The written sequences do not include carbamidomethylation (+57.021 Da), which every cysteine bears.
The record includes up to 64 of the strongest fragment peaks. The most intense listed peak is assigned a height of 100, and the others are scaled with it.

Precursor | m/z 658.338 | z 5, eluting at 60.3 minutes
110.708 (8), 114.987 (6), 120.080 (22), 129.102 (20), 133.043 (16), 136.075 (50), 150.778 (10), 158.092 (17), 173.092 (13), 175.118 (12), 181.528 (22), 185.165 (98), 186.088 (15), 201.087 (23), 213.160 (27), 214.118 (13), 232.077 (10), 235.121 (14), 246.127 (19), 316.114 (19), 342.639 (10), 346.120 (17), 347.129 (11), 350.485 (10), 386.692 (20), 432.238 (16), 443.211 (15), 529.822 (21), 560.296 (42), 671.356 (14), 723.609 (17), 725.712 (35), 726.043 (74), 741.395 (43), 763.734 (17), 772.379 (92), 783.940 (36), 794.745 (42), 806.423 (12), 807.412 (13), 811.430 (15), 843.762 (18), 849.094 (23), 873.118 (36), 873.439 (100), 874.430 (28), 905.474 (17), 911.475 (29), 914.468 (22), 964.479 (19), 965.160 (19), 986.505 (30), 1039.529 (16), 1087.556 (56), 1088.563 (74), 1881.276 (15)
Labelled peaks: y1 175.118, y3 432.238, y4 560.296, y6 772.379, y6^2+ 386.692, y8 986.505, y9 1087.556, y15^2+ 914.468, y17^2+ 1039.529, y18^3+ 725.712, y20^3+ 806.423, y22^3+ 873.118, b2 213.160, b6 671.356, y1-17 158.092, b17-17^2+ 964.479, a2 185.165, internal NAC 346.120, imm(F) 120.080, imm(C(cam)) 133.043, y18^3+ iso1 726.043, y9 iso1 1088.563
Plausible peptides: {"LVNACLAEELPHIHAFEQKTLTPDQWAR": "90%"}
Elemental formula: C147H227N41O43S
Calculated monoisotopic mass: 3286.6557 Da
Protein's organism: Homo sapiens
Residues whose order the peaks leave open: L1-V2, N3-L6, A7-E8, E9-L10, H12-I13, H14-K19, L21-T22, P23-D24, W26-A27

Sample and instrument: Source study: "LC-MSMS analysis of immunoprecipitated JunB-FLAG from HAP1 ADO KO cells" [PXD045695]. Sample: Homo sapiens. Conditions of this sample: strain: HAP1; material: cells; genotype: ADO knockout, transfected with JUNB-FLAG plasmid; health: chronic myelogenous leukemia derived cell line; treatment: non-targeting control siRNA; dose: 25 nM siRNA; medium: IMDM; extract: JUNB-FLAG immunoprecipitation (Flag-Trap), Arg-C digest. For these measurements the instrument was Orbitrap Eclipse and fragmentation was done by HCD.